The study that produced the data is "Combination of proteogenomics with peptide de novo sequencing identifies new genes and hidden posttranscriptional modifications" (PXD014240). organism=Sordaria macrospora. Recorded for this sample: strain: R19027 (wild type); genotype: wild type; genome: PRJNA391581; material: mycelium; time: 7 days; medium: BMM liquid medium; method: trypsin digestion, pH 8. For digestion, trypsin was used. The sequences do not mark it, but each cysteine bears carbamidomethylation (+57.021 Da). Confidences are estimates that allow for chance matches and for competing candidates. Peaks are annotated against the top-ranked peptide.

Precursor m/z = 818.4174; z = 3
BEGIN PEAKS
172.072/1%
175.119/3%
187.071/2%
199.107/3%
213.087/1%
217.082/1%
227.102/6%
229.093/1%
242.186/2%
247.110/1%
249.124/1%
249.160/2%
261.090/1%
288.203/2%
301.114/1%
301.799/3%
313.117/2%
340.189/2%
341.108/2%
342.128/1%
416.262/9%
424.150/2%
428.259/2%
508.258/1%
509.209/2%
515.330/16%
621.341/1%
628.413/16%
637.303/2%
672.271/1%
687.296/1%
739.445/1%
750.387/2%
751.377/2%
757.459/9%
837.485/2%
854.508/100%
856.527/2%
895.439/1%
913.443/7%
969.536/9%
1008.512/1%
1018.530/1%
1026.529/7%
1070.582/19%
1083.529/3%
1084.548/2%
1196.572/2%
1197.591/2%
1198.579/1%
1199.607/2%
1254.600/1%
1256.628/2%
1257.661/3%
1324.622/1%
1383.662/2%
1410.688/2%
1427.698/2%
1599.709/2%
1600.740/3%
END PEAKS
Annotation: 175.119: y1 | 288.203: y2 | 416.262: y3 | 515.330: y4 | 628.413: y5 | 757.459: y6 | 854.508: y7 | 969.536: y8 | 1070.582: y9 | 1199.607: y10 | 1256.628: y11 | 1427.698: y13 | 242.186: b2 | 621.341: b5 | 750.387: b6 | 913.443: b7 | 1026.529: b8 | 1197.591: b10 | 1254.600: b11 | 1383.662: b12 | 1599.709: b14 | 1083.529: b19++ | 739.445: y6-H2O | 837.485: y7-NH3 | 1410.688: y13-NH3 | 895.439: b7-H2O | 1008.512: b8-H2O | 172.072: internal GN | 187.071: internal GE | 199.107: internal PE-CO | 213.087: internal DP | 217.082: internal TD | 227.102: internal PE | 229.093: internal GNG | 249.124: internal TF | 261.090: internal ME | 301.114: internal NGE | 340.189: internal PEI | 342.128: internal DPE | 424.150: internal MEY | 508.258: internal KTFM | 509.209: internal TFME
Candidate sequences:
* IKTFMEYLGNGETDPEIVQLR (99%)
PTMs: none | Molecular formula: C109H173N27O35S | Backbone bonds with an ion: 16 of 20 | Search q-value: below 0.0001 | Source protein: Serine hydroxymethyltransferase (SMACR_07643, A0A8S8ZYD5) | Neutral mass: 2452.230 Da | Residues the ladder does not order: I1-K2, T3-M5, G9-N10